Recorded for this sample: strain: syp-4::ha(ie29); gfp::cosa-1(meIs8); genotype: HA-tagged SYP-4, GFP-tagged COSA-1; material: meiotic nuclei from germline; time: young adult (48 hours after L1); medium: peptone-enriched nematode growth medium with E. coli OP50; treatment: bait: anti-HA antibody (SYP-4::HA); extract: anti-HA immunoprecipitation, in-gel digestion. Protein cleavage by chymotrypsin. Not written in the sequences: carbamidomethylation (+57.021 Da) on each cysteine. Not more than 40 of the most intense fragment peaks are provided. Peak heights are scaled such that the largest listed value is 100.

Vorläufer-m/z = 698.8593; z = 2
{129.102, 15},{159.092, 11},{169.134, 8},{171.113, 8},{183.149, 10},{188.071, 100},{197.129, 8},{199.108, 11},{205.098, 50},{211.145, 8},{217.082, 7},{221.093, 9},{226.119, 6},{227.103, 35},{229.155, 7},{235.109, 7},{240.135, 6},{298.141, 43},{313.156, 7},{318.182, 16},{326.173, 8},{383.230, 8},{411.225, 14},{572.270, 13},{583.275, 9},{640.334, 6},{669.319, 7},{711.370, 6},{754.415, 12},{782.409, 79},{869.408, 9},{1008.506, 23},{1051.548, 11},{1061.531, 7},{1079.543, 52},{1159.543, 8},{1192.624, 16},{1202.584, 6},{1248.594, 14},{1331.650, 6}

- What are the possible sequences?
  {"AKGGEEPLPEAIW": "99%"}

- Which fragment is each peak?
    159.092 imm(W)
  183.149 int PL-CO
  199.108 int EP-CO
  205.098 y_1+
  211.145 int PL
  227.103 int EP
  240.135 b_3-NH3+
  298.141 int PEA
  318.182 y_2+
  411.225 int LPEA
  572.270 b_6+
  669.319 b_7+
  754.415 a_8+
  782.409 b_8+
  1008.506 b_10+
  1051.548 a_11+
  1061.531 b_11-H2O+
  1079.543 b_11+
  1192.624 b_12+

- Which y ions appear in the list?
  y1 and y2.

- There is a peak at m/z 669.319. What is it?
  The ion b_7+ gives the peak at m/z 669.319; it corresponds to the first 7 residues (AKGGEEP), charge 1+.